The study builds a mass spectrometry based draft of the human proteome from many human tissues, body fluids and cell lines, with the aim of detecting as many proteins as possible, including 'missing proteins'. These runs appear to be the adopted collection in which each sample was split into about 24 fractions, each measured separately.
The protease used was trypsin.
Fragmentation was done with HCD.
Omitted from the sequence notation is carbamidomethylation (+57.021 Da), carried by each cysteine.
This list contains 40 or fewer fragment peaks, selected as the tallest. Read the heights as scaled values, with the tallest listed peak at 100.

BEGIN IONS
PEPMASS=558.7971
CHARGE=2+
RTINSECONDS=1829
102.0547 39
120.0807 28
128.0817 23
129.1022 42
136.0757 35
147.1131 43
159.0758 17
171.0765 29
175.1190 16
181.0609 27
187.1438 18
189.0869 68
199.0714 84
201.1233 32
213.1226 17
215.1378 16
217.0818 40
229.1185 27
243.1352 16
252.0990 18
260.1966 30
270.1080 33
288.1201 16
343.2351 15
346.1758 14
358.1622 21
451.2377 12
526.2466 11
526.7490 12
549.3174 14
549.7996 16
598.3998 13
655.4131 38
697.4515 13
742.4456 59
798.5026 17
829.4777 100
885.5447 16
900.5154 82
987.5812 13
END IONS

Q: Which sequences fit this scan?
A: [Acetyl]-SSASSGPQILK
Match confidence: high, 99%

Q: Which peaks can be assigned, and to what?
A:
147.1131,y1
260.1966,y2
655.4131,y6
742.4456,y7
829.4777,y8
900.5154,y9
217.0818,b2
288.1201,b3
129.1022,y1-H2O
199.0714,b2-H2O
270.1080,b3-H2O
102.0547,a1
189.0869,a2
159.0758,internal-SA

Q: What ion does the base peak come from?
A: At m/z 829.4777: y8, corresponding to the last 8 residues (SSGPQILK), charge 1+.

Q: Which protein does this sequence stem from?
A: Integrin alpha-5 (ITGA5, P08648), residues 900 to 910.

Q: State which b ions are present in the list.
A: b2 and b3.